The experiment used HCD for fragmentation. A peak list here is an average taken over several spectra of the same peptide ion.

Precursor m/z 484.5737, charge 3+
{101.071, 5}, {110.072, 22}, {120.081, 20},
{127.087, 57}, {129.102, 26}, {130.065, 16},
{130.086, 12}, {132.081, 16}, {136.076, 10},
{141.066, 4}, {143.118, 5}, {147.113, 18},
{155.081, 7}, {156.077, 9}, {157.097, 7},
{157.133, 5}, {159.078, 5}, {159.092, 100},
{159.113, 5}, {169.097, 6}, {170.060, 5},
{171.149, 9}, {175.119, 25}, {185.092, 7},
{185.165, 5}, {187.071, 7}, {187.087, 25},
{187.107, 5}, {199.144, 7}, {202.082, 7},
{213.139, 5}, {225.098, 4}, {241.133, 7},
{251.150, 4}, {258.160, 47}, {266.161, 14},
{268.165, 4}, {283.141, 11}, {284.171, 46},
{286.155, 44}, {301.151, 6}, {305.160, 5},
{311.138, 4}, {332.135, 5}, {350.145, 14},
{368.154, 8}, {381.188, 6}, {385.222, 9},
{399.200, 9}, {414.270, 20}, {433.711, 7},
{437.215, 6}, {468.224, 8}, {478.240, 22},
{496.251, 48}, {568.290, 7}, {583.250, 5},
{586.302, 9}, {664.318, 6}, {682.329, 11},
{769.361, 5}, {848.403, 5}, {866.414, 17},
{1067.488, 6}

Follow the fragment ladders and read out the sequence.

With a charge of 3+, the precursor at m/z 484.5737 amounts to 1450.699 Da as a neutral molecule.

The y-ion series, read from the C-terminus, with a start of 19.018 (water plus a proton):
y1 147.113: +128.095 = K
y2 284.171: +137.058 = H
y3 399.200: +115.029 = a mass that would fit D
y4 496.251: +97.051 = P
y5 682.329: +186.078 = W
y6 769.361: +87.032 = S
y7 866.414: +97.053 = P
y9 1067.488: +201.074 = tentatively N + S, order unknown
From the final y ion to the full peptide (MH+): 384.22 = a stretch of undetermined residues

b series, N-terminal end first, starting from the mass of a proton (1.007):
b2 286.155: +285.148 = tentatively E + R, or V + W, order unknown
b3 385.222: +99.067 = V
b5 586.302: +201.080 = tentatively N + S, order unknown

Partial sequence: (285.148 Da)V(201.080 Da)PSWP(115.029 Da)HK.

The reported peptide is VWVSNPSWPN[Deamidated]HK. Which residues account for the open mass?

285.148 Da is VW, whose residues add up to 285.148.
201.080 Da is SN, whose residues add up to 201.075.
115.029 Da is N[Deamidated], whose residues add up to 115.027.
Calculated mass 1450.699 Da; observed 1450.699 Da.

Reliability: 99%
Interpreted peaks:
110.072  imm H
129.102  y1-H2O+
130.086  y1-NH3+
147.113  y1+
157.097  int. PS-CO
159.092  imm W
159.113  int. VS-CO
169.097  int. VS-H2O
185.092  int. PS
187.107  int. VS
202.082  int. SN
258.160  a2+
266.161  y2-H2O+
283.141  int. VSN-H2O
284.171  y2+
286.155  b2+
301.151  int. VSN
350.145  int. PN[Deamidated]H
381.188  y3-H2O+
385.222  b3+
399.200  y3+
433.711  y7++
468.224  int. PSWP
478.240  y4-H2O+
496.251  y4+
568.290  b5-H2O+
583.250  int. PSWPN[Deamidated]
586.302  b5+
682.329  y5+
769.361  y6+
848.403  y7-H2O+
866.414  y7+
1067.488  y9+